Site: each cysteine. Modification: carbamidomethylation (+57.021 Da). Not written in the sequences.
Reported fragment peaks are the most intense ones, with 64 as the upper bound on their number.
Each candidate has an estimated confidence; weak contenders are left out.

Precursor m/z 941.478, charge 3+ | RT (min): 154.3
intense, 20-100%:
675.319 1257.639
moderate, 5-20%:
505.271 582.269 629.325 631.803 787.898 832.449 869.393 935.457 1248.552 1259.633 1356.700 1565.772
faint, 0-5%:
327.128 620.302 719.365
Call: TDTALHETPQSVSVVPNDVLVDTGATR
Estimated probability: 90%
Intensity explained: 84%; From protein: Metal-pseudopaline receptor CntO (PP_3155, Q88I46); Protein positions: 65-91; Neutral mass: 2821.412 Da
Labelled peaks: 505.271 = y5, 620.302 = y6, 719.365 = y7, 832.449 = y8, 1257.639 = y12, 629.325 = y12^2, 1356.700 = y13, 869.393 = b8, 1565.772 = b15, 582.269 = b11-H2O^2, 631.803 = b12-H2O^2, 675.319 = b13-H2O^2, 327.128 = internal PND

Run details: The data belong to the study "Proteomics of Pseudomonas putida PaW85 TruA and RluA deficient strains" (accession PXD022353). The sample comes from Pseudomonas putida KT2440. Conditions of this sample: strain: PaW85 (KT2440 isogenic); material: whole cells; genotype: wild type; medium: M9 glucose + casamino acids; time: mid-log phase. Digested with trypsin. Recorded on LTQ Orbitrap XL.